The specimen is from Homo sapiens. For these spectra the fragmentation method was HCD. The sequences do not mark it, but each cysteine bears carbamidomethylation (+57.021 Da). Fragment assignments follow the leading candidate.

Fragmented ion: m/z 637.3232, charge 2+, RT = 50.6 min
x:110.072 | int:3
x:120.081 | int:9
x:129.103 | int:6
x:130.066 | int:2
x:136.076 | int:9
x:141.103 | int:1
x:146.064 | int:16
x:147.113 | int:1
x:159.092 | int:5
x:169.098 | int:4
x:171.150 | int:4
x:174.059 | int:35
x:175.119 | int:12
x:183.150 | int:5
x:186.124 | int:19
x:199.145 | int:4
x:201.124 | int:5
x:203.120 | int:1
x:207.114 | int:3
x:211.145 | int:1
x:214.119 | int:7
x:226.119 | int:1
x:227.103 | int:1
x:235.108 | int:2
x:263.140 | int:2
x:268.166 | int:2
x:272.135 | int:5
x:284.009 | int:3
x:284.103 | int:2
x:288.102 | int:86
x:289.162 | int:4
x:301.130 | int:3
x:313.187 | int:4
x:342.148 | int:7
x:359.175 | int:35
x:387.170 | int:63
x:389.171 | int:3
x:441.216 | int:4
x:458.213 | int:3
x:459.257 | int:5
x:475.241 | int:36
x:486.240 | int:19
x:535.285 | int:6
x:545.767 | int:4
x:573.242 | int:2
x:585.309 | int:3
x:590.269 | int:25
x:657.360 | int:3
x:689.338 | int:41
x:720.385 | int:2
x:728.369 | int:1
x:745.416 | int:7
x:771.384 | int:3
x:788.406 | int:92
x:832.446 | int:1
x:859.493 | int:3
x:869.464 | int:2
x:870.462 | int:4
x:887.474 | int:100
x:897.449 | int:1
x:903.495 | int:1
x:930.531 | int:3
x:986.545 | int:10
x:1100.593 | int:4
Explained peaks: 887.474 -> y7 | 788.406 -> y6 | 288.102 -> b2 | 387.170 -> b3 | 689.338 -> y5 | 475.241 -> y3 | 174.059 -> b1 | 359.175 -> a3 | 590.269 -> y4 | 486.240 -> b4 | 186.124 -> int. NV-28 | 146.064 -> a1 | 175.119 -> y1 | 986.545 -> y8 | 214.119 -> int. NV | 272.135 -> y2-17 | 159.092 -> W immonium | 199.145 -> int. VV | 1100.593 -> y9 | 289.162 -> y2 | 313.187 -> int. NVV | 171.150 -> int. VV-28 | 771.384 -> y6-17 | 585.309 -> b5 | 458.213 -> y3-17 | 301.130 -> int. WN | 573.242 -> y4-17 | 869.464 -> y7-18
Candidates, best first:
1. (ac)-MNVVVVDWNR, probability 0.99
Modified residues: acetylation on the N-terminus
Formula: C56H88N16O16S
Calculated mass: 1272.6285 Da
Bonds covered: 9 of 9
Taxon: Homo sapiens
Neutral mass: 1272.632 Da